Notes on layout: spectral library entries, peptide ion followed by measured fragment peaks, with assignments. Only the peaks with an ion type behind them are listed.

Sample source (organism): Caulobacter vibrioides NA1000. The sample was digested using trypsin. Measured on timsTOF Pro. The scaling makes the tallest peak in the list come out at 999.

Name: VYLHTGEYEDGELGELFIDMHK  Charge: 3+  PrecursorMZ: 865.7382
263.1400 88 b2
284.1715 125 y2
395.6975 51 y6(2+)
415.2110 154 y3
513.2765 137 b4
530.2444 139 y4
614.3306 139 b5
632.7825 66 b11(2+)
643.3225 373 y5
697.2977 201 b12(2+)
752.3609 62 y13(2+)
790.3923 560 y6
846.8678 47 b15(2+)
903.4695 427 y7
945.4348 59 b8-H2O
963.4532 99 b8
991.4495 44 y17(2+)
1032.5159 88 y8
1089.5358 656 y9
1092.5129 73 b9
1202.6245 50 y10
1207.5406 74 b10
1393.6016 66 b12
1563.7268 93 b14
1805.8179 51 b16
2082.9373 93 y18
2220.0039 284 y19
2595.2000 999 precursor
Est. probability: 0.99

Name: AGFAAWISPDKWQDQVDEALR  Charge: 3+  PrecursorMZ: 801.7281
347.1711 84 b4
418.2085 297 b5
488.2892 185 y4
576.2931 152 a6
603.3128 165 y5
604.2847 415 b6
702.3674 52 y6
717.3708 235 b7
729.8533 91 b13(2+)
787.3682 44 b14(2+)
804.3979 81 b8
830.4399 200 y7
945.4609 181 y8
984.9730 42 y16-NH3(2+)
993.4989 363 y16(2+)
1029.0103 219 y17(2+)
1686.8066 862 y14
1799.8893 999 y15
2128.0576 203 y18
Est. probability: 0.99